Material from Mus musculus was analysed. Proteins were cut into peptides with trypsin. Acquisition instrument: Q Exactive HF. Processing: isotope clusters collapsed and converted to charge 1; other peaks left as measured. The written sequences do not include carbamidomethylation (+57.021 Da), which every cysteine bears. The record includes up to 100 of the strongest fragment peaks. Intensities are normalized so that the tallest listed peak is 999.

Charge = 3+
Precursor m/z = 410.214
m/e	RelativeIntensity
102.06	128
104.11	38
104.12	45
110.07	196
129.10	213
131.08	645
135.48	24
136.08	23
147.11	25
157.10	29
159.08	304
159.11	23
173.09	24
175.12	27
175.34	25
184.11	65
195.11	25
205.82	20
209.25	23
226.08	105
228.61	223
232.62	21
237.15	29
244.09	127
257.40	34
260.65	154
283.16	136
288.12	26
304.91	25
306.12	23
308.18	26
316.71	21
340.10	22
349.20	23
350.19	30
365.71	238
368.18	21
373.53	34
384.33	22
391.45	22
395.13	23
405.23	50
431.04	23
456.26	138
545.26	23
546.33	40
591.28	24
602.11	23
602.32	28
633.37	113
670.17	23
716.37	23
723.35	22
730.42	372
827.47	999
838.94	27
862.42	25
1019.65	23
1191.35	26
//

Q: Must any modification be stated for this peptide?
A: No, none.

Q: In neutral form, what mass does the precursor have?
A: Subtract 1.00728 from the m/z and multiply the result by 3: 1227.620 Da.

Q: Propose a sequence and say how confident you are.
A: SAENPPSGSVRK
Match confidence: almost certain
Not ruled out: none found

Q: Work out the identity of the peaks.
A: 102.06 is Imm-E, 129.10 is y1-H2O, 131.08 is a2, 147.11 is y1, 159.08 is b2, 195.11 is PP internal, 226.08 is EN-H2O internal, 244.09 is EN internal, 288.12 is b3, 308.18 is y6-H2O++, 365.71 is y7++, 405.23 is y8-H2O++, 546.33 is y5, 633.37 is y6, 730.42 is y7, 827.47 is y8

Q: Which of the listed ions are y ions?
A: y1, y5, y6, y7 and y8.

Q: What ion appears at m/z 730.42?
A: The annotation at m/z 730.42 is y7, which stands for the last 7 residues (PSGSVRK), charge 1+.